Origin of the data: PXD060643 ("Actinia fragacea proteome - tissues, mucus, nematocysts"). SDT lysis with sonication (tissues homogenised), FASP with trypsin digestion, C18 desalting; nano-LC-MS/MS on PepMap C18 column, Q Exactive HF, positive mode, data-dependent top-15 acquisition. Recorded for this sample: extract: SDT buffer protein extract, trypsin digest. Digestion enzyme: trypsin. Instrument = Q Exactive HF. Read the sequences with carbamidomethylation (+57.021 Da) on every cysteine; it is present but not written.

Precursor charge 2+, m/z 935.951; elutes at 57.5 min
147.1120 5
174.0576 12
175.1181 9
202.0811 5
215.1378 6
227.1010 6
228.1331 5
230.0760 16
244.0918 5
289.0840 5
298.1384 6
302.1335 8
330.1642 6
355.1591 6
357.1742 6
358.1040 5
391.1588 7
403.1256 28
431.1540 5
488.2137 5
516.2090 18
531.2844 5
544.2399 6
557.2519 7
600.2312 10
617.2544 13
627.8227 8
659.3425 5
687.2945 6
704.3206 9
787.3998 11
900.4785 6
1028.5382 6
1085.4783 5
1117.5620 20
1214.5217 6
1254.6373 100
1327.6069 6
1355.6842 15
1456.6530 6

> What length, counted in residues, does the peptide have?
15 residues.

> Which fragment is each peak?
175.1181 (y1 +R) | 531.2844 (y4 +QEV) | 659.3425 (y5 +Q) | 787.3998 (y6 +Q) | 900.4785 (y7 +I) | 1028.5382 (y8 +Q) | 1254.6373 (y10 +PE) | 627.8227 (y10^2) | 1355.6842 (y11 +T) | 174.0576 (b1 +(ac)-M) | 289.0840 (b2 +D) | 403.1256 (b3 +N) | 516.2090 (b4 +L) | 617.2544 (b5 +T) | 600.2312 (b5-NH3) | 488.2137 (a4) | 202.0811 (int(DN-CO)) | 215.1378 (int(LT)) | 227.1010 (int(PE)) | 228.1331 (int(NL)) | 230.0760 (int(DN)) | 355.1591 (int(PEQ)) | 357.1742 (int(QEV))

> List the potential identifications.
(ac)-MDNLTPEQIQQQEVR
ID confidence: confident

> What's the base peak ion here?
At m/z 1254.6373 the ion is y10, which denotes the last 10 residues (PEQIQQQEVR), charge 1+.

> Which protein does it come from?
Mitochondrial import inner membrane translocase subunit (LOC116306254, A0A6P8IXK9, Actinia tenebrosa), residues 1 to 15.

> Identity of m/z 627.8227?
That's y10^2 at m/z 627.8227, in other words the last 10 residues (PEQIQQQEVR), charge 2+.

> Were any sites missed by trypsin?
None present.